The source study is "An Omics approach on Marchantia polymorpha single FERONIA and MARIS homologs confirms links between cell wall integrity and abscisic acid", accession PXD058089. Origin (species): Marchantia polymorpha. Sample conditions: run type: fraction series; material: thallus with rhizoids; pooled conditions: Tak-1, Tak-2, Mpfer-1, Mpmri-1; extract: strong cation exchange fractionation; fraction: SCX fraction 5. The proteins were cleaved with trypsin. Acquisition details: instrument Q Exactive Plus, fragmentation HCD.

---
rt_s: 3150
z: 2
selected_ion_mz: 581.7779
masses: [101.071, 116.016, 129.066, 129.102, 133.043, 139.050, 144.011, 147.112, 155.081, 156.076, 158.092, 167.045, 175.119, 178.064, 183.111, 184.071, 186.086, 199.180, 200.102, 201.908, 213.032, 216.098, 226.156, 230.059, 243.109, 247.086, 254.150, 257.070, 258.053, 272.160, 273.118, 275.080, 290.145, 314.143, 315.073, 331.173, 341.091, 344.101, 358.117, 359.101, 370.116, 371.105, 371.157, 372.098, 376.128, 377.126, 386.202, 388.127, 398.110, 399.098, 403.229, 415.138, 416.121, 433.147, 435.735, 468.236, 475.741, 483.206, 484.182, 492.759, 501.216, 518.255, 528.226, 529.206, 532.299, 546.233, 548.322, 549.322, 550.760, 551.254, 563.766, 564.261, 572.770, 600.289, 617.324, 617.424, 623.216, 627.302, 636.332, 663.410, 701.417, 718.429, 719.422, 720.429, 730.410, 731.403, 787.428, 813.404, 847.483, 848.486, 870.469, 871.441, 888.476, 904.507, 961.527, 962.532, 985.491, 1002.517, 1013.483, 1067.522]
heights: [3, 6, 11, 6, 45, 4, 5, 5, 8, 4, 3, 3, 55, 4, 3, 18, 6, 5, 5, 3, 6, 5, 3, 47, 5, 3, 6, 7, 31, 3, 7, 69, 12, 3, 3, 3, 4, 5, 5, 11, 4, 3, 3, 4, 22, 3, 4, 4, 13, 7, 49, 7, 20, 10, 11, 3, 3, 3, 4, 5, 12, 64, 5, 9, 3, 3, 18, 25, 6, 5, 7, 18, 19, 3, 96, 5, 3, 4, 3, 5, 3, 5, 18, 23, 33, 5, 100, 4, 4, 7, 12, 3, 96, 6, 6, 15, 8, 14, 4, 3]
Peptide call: C(cam)NTGLVDLDR (near certain, 99%)
Theoretical neutral mass: 1161.5448 Da
Precursor error: -3.1 ppm
Bond coverage: 9 of 9
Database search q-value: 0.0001
What each peak is:
a1: 133.04
y1-NH3: 158.09
y1: 175.12
internal NT: 216.10
a2: 247.09
internal TGL-H2O: 254.15
b2-H2O: 257.07
b2-NH3: 258.05
internal TGL: 272.16
y2-NH3: 273.12
b2: 275.08
y2: 290.15
b3-H2O: 358.12
b3-NH3: 359.10
b3: 376.13
y3-NH3: 386.20
y3: 403.23
b4-H2O: 415.14
b4-NH3: 416.12
b4: 433.15
y8-H2O^2+: 435.74
y9-H2O^2+: 492.76
y4: 518.26
b5-H2O: 528.23
b5-NH3: 529.21
b5: 546.23
parent-H2O^2+: 572.77
y5: 617.32
y6: 730.41
y7: 787.43
y8-H2O: 870.47
y8: 888.48
y9-NH3: 985.49
y9: 1002.52